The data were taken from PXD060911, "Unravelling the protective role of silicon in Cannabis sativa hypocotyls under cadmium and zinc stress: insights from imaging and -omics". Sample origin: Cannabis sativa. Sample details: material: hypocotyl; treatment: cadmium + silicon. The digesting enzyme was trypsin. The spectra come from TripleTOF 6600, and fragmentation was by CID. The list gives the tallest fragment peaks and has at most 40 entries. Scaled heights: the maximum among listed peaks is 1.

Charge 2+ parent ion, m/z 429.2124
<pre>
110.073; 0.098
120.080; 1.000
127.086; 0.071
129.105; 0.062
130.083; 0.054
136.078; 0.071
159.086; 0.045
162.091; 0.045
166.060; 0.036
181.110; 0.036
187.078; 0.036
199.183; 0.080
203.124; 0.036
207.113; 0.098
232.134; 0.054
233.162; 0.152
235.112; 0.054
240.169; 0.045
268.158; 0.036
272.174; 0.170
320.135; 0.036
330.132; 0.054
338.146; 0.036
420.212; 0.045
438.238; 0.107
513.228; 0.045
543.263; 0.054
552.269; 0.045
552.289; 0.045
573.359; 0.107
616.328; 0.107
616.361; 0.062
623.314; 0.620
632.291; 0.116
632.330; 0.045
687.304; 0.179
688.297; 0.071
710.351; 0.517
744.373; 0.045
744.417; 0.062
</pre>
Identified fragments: y4 438.238, y5 552.269, y6 623.314, y7 710.351, b2 235.112, y1-H2O 129.105, a2 207.113, p-H2O 2+ 420.212, imm. F 120.080, imm. Y 136.078
First choice: FSANYGAK [0.95]
Calculated mass: 856.4079 Da
Error: +2.7 ppm
Intensity explained: 56%
Bond coverage: 4 of 7
Measured neutral mass: 856.410 Da